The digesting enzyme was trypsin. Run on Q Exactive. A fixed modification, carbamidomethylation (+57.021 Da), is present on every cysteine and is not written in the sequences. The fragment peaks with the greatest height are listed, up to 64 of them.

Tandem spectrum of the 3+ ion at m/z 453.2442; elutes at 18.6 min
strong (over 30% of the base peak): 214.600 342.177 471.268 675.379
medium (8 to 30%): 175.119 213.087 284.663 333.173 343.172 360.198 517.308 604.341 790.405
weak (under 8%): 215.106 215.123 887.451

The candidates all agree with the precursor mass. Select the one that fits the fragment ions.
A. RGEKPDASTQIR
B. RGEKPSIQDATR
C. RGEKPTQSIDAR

The answer is A.

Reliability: 99%
Peak labels:
- 175.119: y1
- 213.087: internal PD
- 284.663: b5++
- 333.173: b6-H2O++
- 342.177: b6++
- 343.172: b3
- 471.268: b4
- 517.308: y4
- 604.341: y5
- 675.379: y6
- 790.405: y7
- 887.451: y8